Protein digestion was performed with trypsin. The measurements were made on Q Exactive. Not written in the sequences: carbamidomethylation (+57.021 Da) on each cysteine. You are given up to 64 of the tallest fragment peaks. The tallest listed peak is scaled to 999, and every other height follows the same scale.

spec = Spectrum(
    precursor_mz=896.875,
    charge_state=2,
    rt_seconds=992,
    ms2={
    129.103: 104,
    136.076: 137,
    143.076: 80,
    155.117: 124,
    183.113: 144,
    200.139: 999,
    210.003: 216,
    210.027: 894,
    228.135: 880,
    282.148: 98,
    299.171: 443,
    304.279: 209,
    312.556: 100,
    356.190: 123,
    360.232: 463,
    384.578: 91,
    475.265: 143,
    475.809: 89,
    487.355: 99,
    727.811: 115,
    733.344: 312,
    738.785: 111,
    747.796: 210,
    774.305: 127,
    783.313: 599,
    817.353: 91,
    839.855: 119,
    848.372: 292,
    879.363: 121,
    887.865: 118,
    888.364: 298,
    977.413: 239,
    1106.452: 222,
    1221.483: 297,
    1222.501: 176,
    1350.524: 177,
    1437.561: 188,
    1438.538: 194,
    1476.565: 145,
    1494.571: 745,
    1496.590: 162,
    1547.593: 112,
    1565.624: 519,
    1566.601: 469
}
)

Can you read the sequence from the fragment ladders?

The precursor is at m/z 896.875, its charge is 2+, and its neutral mass is 1791.735 Da.

Stepping through the y ions from the C-terminus, beginning from water plus a proton (19.018):
y 360.232: +341.214 = unidentified residues
y 475.265: +115.033 = D
y 733.344: +258.079 = maybe E + E
y 848.372: +115.028 = D
y 977.413: +129.041 = E
y 1106.452: +129.039 = E
y 1221.483: +115.031 = D
y 1350.524: +129.041 = E
y 1437.561: +87.037 = S
y 1494.571: +57.010 = G
y 1565.624: +71.053 = A
Mass difference, last y ion to MH+: 227.12 = possibly A + R, or L/I + N, or Q + V (order not shown)

b series, read from the N-terminus, beginning at a proton (1.007):
b2 228.135: +227.128 = possibly A + R, or L/I + N, or Q + V (order not shown)
b3 299.171: +71.036 = A
b4 356.190: +57.019 = G

So far the sequence reads {227.128}AGSEDEED{258.079}D{341.214}, with masses in place of the unread parts.

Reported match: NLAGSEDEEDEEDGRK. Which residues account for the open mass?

NL accounts for the 227.128 gap (calc. 227.127).
EE accounts for the 258.079 gap (calc. 258.085).
GRK accounts for the 341.214 gap (calc. 341.218).
Total: 1791.739 Da calculated, 1791.735 Da from the precursor.

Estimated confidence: confident, 99%
Peak assignments: y(3) +GRK 360.232, y(4) +D 475.265, y(6) +EE 733.344, y(7) +D 848.372, y(8) +E 977.413, y(9) +E 1106.452, y(10) +D 1221.483, y(11) +E 1350.524, y(12) +S 1437.561, y(13) +G 1494.571, y(13)++ 747.796, y(14) +A 1565.624, y(14)++ 783.313, y(15)++ +L 839.855, b(2) +NL 228.135, b(3) +A 299.171, b(4) +G 356.190, y(1)-H2O 129.103, y(13)-H2O 1476.565, y(13)-H2O++ 738.785, y(14)-H2O 1547.593, y(14)-H2O++ 774.305, b(3)-NH3 282.148, a(2) 200.139, parent-H2O++ 887.865, parent-NH3++ 888.364